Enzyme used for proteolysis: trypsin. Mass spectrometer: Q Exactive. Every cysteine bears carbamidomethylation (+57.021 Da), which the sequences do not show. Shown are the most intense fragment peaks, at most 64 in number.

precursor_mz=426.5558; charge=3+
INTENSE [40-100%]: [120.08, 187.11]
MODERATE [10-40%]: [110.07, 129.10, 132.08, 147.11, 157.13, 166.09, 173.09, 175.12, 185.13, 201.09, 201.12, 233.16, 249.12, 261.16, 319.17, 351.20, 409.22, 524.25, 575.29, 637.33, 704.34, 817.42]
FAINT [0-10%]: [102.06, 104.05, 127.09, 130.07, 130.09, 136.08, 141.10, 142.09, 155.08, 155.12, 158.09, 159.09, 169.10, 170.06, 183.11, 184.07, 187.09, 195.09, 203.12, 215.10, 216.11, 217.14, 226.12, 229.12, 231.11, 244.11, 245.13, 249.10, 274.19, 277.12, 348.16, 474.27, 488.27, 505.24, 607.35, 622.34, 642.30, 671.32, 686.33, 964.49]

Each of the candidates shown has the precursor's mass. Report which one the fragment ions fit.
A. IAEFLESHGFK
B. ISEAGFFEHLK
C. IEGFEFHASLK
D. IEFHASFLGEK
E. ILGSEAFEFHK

Option A. Number of matched b and y ions: 9 for A, 2 for B, 1 for C, 1 for D and 1 for E.

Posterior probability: 0.99
Ions assigned:
120.08,imm F
110.07,imm H
129.10,y1-H2O
409.22,y7²⁺
157.13,a2
704.34,y6
147.11,y1
817.42,y7
575.29,y5
185.13,b2
351.20,y3
130.09,y1-NH3
102.06,imm E
488.27,y4
964.49,y8
686.33,y6-H2O
348.16,int AEF